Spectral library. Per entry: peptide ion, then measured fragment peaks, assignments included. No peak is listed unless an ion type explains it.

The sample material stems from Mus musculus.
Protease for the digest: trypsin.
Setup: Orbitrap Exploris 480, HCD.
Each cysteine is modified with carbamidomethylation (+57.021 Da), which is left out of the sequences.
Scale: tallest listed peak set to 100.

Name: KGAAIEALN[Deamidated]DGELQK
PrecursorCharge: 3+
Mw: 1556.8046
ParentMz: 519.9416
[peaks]
- 120.081:7 "b3-H2O^2+"
- 129.102:41 "y1-H2O"
- 130.086:7 "y1-NH3"
- 147.113:16 "y1"
- 157.133:12 "internal AI-CO"
- 185.129:5 "internal AI"
- 187.071:3 "internal GE"
- 203.067:3 "internal N[Deamidated]D-CO"
- 229.118:4 "internal LN[Deamidated]"
- 231.062:6 "internal N[Deamidated]D"
- 242.151:4 "internal LQ"
- 257.161:5 "b3"
- 258.146:8 "y2-NH3"
- 275.172:9 "y2"
- 285.666:7 "b6^2+"
- 313.189:3 "internal GAAI"
- 321.183:3 "b7^2+"
- 328.198:8 "b4"
- 388.257:11 "y3"
- 402.689:5 "y7^2+"
- 413.287:4 "a5"
- 417.126:5 "internal N[Deamidated]DGE"
- 441.283:22 "b5"
- 459.234:8 "y8^2+"
- 552.314:4 "b6-H2O"
- 570.325:35 "b6"
- 574.320:29 "y5"
- 623.351:6 "b7-H2O"
- 641.362:87 "b7"
- 689.348:20 "y6"
- 754.448:8 "b8"
- 786.351:7 "y7-H2O"
- 804.374:100 "y7"
- 917.453:10 "y8"
- 988.486:4 "y9"
Probability correct: 99%

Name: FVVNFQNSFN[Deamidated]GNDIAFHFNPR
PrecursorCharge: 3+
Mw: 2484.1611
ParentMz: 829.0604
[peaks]
- 110.072:38 "H immonium"
- 120.081:100 "F immonium"
- 219.150:49 "a2"
- 247.145:52 "b2"
- 255.143:13 "y2-NH3"
- 272.172:20 "y2"
- 386.212:15 "y3"
- 443.228:12 "b4-NH3"
- 533.281:20 "y4"
- 670.342:25 "y5"
- 701.840:13 "y12^2+"
- 775.366:16 "y13^2+"
- 817.416:30 "y6"
- 888.451:42 "y7"
- 1070.489:16 "y18^2+"
- 1287.622:23 "y11"
- 1402.650:16 "y12"
Probability correct: 98%

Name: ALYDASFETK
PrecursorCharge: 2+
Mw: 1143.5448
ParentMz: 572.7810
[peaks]
- 120.081:2 "F immonium"
- 129.102:14 "y1-H2O"
- 130.086:2 "y1-NH3"
- 136.076:67 "Y immonium"
- 147.112:4 "y1"
- 157.134:100 "a2"
- 185.129:35 "b2"
- 230.151:2 "y2-H2O"
- 248.161:11 "y2"
- 249.160:7 "internal LY-CO"
- 251.103:6 "internal YD-CO"
- 277.120:1 "internal FE"
- 277.155:2 "internal LY"
- 279.098:11 "internal YD"
- 350.135:3 "internal YDA"
- 359.195:5 "y3-H2O"
- 364.153:2 "internal SFE"
- 377.204:5 "y3"
- 392.183:2 "internal LYD"
- 421.175:1 "internal DASF"
- 435.186:2 "internal ASFE"
- 437.168:1 "internal YDAS"
- 480.721:5 "y8^2+"
- 524.271:9 "y4"
- 611.303:14 "y5"
- 664.331:2 "y6-H2O"
- 682.341:38 "y6"
- 779.358:3 "y7-H2O"
- 797.367:62 "y7"
- 942.416:4 "y8-H2O"
- 960.432:94 "y8"
- 1073.510:2 "y9"
Probability correct: 99%